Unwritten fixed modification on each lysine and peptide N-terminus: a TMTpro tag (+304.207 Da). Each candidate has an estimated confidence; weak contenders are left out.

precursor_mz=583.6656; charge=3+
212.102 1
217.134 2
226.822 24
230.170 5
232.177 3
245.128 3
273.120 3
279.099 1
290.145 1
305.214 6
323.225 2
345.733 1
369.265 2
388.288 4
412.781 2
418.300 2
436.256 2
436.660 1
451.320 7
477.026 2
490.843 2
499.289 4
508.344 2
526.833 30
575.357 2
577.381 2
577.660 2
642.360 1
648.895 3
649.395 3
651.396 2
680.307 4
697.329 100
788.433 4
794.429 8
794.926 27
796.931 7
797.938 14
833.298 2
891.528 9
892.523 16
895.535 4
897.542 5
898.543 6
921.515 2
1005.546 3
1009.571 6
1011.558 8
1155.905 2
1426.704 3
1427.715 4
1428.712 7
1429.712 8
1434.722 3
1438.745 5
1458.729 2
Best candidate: KSLDPFYDR (0.99)
Modified residues: only the fixed ones
Precursor mass error: -0.3 ppm
Species: Bdellovibrio bacteriovorus
Fragment ions: y2-NH3 (273.12); y2 (290.15); tag ion (305.21); b1^2 (369.27); b2^2 (412.78); b4^2 (526.83); b5^2 (575.36); parent-H2O^3 (577.66); b6^2 (648.90); b6^2 isotope (649.40); y5-NH3 (680.31); y5 (697.33)

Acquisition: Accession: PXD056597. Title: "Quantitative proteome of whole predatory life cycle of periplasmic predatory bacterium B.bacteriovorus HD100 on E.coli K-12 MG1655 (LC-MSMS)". Material from Bdellovibrio bacteriovorus HD100 was analysed. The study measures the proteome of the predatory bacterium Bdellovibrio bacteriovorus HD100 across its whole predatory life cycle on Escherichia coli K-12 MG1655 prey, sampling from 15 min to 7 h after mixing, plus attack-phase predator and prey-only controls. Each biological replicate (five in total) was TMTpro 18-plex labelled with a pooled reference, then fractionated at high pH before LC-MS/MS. Sample conditions: strain: HD100 and K-12 MG1655; material: cell pellet; genotype: wild type; medium: Ca/HEPES buffer. Protease for the digest: trypsin. The experiment used Orbitrap Fusion Lumos as its mass spectrometer.